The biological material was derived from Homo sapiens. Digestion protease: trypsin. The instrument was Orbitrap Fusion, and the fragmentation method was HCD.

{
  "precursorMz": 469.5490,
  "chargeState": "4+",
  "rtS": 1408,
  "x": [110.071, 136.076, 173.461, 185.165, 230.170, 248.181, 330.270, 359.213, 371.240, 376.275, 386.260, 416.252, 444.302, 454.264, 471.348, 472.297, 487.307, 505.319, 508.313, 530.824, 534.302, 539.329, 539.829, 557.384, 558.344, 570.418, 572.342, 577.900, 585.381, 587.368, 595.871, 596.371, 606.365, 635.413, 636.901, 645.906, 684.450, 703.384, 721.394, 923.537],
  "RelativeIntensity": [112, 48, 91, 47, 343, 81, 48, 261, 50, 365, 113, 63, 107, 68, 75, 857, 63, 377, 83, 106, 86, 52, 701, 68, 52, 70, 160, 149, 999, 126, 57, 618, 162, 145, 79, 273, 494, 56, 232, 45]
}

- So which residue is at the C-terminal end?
  Lysine (K).

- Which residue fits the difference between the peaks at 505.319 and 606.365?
  The distance between the peaks is 101.046, which fits the residue mass of threonine (T), 101.048.

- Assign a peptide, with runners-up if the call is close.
  [TMT6plex]-EIIVIK[TMT6plex]DTEK[TMT6plex] (confidence 99%)

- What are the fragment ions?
  whole tag: 230.170
b1: 359.213
y1: 376.275
a2: 444.302
int(IK[TMT6plex]): 471.348
b2: 472.297
y2-H2O: 487.307
y2: 505.319
y5-H2O(2+): 530.824
y5(2+): 539.829
a3: 557.384
int(VIK[TMT6plex]): 570.418
b6(2+): 577.900
b3: 585.381
y6-H2O(2+): 587.368
y6(2+): 596.371
y3: 606.365
b7(2+): 635.413
y7-H2O(2+): 636.901
y7(2+): 645.906
b4: 684.450
y4-H2O: 703.384
y4: 721.394